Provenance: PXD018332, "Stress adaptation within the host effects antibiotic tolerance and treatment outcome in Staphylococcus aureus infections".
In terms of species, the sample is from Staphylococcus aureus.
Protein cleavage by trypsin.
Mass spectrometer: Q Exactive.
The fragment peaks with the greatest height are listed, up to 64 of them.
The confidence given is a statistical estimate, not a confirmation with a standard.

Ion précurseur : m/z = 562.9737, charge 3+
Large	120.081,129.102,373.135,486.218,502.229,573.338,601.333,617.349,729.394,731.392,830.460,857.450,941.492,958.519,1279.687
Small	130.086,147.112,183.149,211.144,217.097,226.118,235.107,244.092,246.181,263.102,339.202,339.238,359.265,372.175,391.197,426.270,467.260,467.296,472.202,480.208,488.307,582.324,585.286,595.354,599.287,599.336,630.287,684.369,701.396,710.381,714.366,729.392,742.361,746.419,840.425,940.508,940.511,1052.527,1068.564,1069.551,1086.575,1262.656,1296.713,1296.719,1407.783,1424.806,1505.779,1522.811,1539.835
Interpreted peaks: y1 +K 147.112 | y2 +V 246.181 | y3 +L 359.265 | y4 +E 488.307 | y5 +E 617.349 | y6 +N 731.392 | y7 +V 830.460 | y8 +Q 958.519 | y9 +Q 1086.575 | y11 +PI 1296.713 | y12 +K 1424.806 | y13 +D 1539.835 | b2 +FD 263.102 | b3 +K 391.197 | b5 +PI 601.333 | b6 +Q 729.394 | b7 +Q 857.450 | y1-H2O 129.102 | y1-NH3 130.086 | y5-H2O 599.336 | y6-NH3 714.366 | y8-H2O 940.511 | y8-NH3 941.492 | y9-H2O 1068.564 | y9-NH3 1069.551 | y11-NH3 1279.687 | y12-NH3 1407.783 | b7-NH3 840.425 | a2 235.107 | a5 573.338 | a6 701.396 | internal PI-CO 183.149 | internal PI 211.144 | internal NE 244.092 | internal PIQ 339.202 | internal KPI 339.238 | internal EEL 372.175 | internal NEE 373.135 | internal PIQQ 467.260 | internal KPIQ 467.296 | internal VNEE 472.202 | internal NEEL 486.218 | immonium F 120.081
Best candidate: FDKPIQQVNEELVK (prob. 99%)
Modifications: none | Monoisotopic mass: 1685.8988 Da | Cleavages seen: 12 of 13 | Observed mass: 1685.899 Da | Order not fixed by the main ion series: P4-I5